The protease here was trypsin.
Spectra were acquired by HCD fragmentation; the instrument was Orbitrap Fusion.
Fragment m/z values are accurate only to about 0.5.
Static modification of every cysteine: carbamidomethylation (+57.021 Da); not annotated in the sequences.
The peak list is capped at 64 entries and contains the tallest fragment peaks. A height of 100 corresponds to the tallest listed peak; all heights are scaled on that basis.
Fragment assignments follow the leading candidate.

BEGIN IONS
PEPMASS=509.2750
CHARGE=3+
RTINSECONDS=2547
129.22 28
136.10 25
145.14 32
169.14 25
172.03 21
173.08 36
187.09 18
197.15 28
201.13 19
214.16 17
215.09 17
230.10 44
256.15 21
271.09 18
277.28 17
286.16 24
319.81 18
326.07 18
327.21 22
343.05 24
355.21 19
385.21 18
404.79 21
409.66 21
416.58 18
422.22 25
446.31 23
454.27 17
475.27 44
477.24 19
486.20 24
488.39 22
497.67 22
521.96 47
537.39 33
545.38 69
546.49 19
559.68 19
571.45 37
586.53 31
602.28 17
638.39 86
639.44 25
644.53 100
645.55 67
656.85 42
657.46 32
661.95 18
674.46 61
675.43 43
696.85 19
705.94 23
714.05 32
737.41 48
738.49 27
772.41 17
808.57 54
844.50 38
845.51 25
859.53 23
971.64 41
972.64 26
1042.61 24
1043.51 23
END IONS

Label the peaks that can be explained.
537.39 (y4), 638.39 (y5), 319.81 (y5++), 737.41 (y6), 808.57 (y7), 404.79 (y7++), 971.64 (y8), 1042.61 (y9), 521.96 (y9++), 571.45 (y10++), 656.85 (y12++), 714.05 (y13++), 214.16 (b2), 271.09 (b3), 385.21 (b4), 197.15 (b2-NH3), 486.20 (y8++ or b10-H2O++), 136.10 (imm Y), 639.44 (y5 iso1), 738.49 (y6 iso1), 972.64 (y8 iso1)

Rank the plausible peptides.
* VNGNVAYAVTSFRK: 0.99

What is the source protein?
PRC-barrel domain protein (TK0001_5058, A0A1P8QJI8), residues 44 to 57 (not unique: other genes encoding it, 1).

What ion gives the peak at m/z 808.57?
mz=808.57; ion=y7; description=the last 7 residues (AVTSFRK), charge 1+

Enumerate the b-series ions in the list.
b2, b3 and b4.